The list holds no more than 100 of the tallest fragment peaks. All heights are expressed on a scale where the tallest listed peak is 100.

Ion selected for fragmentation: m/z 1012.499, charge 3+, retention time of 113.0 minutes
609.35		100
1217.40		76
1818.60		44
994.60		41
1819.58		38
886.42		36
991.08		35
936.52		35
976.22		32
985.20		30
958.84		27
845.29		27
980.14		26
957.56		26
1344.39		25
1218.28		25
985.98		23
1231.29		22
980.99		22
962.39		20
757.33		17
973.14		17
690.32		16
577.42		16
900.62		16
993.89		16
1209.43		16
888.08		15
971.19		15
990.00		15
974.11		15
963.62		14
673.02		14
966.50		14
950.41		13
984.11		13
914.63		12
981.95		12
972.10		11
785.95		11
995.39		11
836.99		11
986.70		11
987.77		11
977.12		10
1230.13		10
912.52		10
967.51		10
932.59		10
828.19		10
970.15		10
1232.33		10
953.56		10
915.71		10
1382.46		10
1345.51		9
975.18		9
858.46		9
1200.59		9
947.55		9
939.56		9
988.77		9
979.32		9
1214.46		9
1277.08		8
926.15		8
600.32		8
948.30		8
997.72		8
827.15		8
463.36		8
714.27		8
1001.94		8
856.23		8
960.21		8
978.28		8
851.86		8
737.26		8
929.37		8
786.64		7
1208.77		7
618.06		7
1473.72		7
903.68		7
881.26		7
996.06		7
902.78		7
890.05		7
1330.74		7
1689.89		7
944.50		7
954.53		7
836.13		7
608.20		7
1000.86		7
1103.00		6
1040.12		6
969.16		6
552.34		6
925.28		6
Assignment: [TMT6plex]-IDEDGENTQIEDTEPM[Oxidation]SPVLNSK[TMT6plex], 99%
Modifications: a TMT 6/10/11-plex tag on the N-terminus, oxidation on M16 and a TMT 6/10/11-plex tag on K23
Chemical formula: C121[13C]8H209N29[15N]2O50S
Intensity explained: 36%
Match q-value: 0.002
From protein: TP53-binding protein 1 (TP53BP1, Q12888)
Protein's organism: Homo sapiens
Neutral mass: 3034.475 Da
Marked peaks:
- 609.35: y9(2+)
- 690.32: y4
- 737.26: b11(2+)
- 836.13: b13-18(2+)
- 845.29: b13(2+)
- 886.42: y6
- 888.08: b6
- 902.78: y14(2+)
- 973.14: y7
- 985.20: b7-17
- 1217.40: y9
- 1218.28: y9 isotope
- 1230.13: b20(2+)
- 1231.29: b9
- 1232.33: b9 isotope
- 1330.74: b22(2+)
- 1344.39: b10
- 1345.51: b10 isotope
- 1473.72: b11
- 1818.60: b14
- 1819.58: b14 isotope

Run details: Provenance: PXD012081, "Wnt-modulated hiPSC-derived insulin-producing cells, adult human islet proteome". In terms of species, the sample is from Homo sapiens. Recorded for this sample: run type: fraction series; material: hiPSC-derived pancreatic endocrine cells and adult pancreatic islets (mixed in TMT pool); extract: basic pH reversed-phase peptide fraction. The digesting enzyme was trypsin. Fragmentation was carried out by CID, with Orbitrap Fusion as the instrument. The fragment scans are low resolution (about ±0.5 m/z).